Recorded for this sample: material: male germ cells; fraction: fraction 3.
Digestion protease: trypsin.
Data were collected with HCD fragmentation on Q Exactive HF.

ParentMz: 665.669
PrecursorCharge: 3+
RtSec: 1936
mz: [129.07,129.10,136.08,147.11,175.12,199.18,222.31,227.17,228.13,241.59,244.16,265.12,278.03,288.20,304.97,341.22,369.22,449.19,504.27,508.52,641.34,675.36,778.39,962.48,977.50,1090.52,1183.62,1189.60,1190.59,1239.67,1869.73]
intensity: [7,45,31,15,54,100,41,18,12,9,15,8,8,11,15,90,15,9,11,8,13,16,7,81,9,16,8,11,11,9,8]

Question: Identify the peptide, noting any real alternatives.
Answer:
1) LLGGNSTYVQPSHHSEIR [99%]

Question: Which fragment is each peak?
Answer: a2 = 199.18; b4 = 341.22; y8 = 962.48; y1 = 175.12; immonium Y = 136.08; b2 = 227.17; y9 = 1090.52; y5 = 641.34; int VQ = 228.13; y4 = 504.27; y2 = 288.20; y10 = 1189.60; int SHHS = 449.19; int TY = 265.12; y6 = 778.39

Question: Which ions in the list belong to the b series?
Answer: b2 and b4.

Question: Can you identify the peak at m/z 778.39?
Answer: That peak, m/z 778.39, is y6: the last 6 residues (HHSEIR), charge 1+.